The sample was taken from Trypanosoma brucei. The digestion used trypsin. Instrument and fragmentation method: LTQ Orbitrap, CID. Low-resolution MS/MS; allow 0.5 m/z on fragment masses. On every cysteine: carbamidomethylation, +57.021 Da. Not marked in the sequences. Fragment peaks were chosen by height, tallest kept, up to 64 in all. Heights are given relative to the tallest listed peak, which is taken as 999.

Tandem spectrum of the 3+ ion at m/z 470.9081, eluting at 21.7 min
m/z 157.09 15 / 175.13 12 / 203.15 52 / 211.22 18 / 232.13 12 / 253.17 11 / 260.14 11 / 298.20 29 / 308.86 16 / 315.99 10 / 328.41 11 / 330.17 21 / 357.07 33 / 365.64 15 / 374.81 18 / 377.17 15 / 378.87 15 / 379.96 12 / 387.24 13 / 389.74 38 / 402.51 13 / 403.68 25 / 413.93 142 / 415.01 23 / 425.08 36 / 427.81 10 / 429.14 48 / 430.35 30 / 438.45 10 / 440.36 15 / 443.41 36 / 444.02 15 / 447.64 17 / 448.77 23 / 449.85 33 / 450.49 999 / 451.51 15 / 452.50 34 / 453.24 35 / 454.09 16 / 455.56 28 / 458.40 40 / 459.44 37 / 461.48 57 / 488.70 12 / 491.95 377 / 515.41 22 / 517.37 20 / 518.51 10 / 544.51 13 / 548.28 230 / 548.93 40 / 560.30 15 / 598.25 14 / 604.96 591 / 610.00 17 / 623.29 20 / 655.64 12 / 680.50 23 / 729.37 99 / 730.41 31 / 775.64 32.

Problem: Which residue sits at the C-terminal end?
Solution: Arginine (R).

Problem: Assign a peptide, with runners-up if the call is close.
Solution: TTILPPEAHM(ox)ER
Match probability: 99%

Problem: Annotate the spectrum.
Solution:
203.15,b(2)
298.20,b(3)-H2O
330.17,y(5) 2+
429.14,b(4)
443.41,y(7) 2+
491.95,y(8) 2+
548.28,y(9) 2+
604.96,y(10) 2+
623.29,b(6)

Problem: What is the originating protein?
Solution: Alanine aminotransferase, putative (TB927.1.3950, Q4GYI2), residues 541 to 552.

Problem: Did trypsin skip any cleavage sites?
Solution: The peptide contains none.